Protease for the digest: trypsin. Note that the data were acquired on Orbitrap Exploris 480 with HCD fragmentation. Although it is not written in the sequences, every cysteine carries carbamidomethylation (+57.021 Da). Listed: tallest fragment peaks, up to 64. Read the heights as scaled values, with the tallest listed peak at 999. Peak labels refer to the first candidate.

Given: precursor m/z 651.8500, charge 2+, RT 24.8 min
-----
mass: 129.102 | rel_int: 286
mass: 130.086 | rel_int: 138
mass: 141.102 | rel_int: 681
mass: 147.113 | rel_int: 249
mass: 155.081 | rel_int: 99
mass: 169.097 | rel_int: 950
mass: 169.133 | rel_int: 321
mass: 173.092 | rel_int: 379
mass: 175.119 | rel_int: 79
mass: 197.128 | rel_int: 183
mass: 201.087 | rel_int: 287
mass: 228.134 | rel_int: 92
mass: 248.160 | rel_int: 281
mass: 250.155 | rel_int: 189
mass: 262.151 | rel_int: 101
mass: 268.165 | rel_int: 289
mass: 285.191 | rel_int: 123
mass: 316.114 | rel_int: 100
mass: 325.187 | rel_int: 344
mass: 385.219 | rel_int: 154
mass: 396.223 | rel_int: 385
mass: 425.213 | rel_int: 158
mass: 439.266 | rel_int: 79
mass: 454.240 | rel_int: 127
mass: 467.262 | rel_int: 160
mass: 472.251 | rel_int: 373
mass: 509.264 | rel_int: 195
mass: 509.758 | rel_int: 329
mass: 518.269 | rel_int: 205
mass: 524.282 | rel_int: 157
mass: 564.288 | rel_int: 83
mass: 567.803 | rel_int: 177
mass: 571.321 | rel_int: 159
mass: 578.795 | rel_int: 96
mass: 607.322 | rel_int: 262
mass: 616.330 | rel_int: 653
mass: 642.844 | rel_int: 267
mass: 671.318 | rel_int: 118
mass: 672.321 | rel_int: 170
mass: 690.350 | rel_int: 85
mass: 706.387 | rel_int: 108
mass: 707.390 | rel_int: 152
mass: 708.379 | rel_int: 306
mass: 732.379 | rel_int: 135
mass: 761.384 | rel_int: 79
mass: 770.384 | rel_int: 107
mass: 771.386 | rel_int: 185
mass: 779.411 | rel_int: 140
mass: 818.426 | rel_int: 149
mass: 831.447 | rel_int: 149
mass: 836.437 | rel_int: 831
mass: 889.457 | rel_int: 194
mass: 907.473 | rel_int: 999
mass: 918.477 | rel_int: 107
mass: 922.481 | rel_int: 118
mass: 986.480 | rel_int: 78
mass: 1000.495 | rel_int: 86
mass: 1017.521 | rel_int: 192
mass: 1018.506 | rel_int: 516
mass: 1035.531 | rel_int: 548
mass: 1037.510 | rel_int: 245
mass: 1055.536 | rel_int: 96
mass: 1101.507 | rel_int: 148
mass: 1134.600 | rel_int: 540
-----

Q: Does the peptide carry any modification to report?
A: No, there is none to report.

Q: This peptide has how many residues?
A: 13 residues long.

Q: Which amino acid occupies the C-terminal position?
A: K, that is, lysine.

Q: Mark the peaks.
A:
y1+ 147.11
y2+ 248.16
y3+ 385.22
y4+ 472.25
y5+ 571.32
y6+ 708.38
y7+ 779.41
y8+ 836.44
y9+ 907.47
y9++ 454.24
y10+ 1035.53
y10++ 518.27
y11+ 1134.60
y11++ 567.80
y12++ 616.33
b2+ 169.10
b3+ 268.17
b4+ 396.22
b5+ 467.26
b6+ 524.28
b8+ 732.38
b9+ 831.45
b10+ 918.48
b11+ 1055.54
b12++ 578.80
y1-H2O+ 129.10
y1-NH3+ 130.09
y8-H2O+ 818.43
y9-H2O+ 889.46
y10-H2O+ 1017.52
y10-NH3+ 1018.51
y10-H2O++ 509.26
y10-NH3++ 509.76
y12-H2O++ 607.32
b3-H2O+ 250.16
a2+ 141.10
a5+ 439.27
precursor-H2O++ 642.84
int PV-CO 169.13
int PV 197.13
int VQ 228.13
int PVQ 325.19
int VSHT 425.21

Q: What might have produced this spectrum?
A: APVQAGAHVSHTK
ID confidence: high, 99%
Close rivals: nothing close

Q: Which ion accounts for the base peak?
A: m/z 907.473 is y9+: the last 9 residues (AGAHVSHTK), charge 1+.

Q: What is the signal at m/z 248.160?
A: What appears at m/z 248.160 is y2+, namely the last 2 residues (TK), charge 1+.

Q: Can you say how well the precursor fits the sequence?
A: By calculation the m/z is 651.8493, which means an error of +1.1 ppm.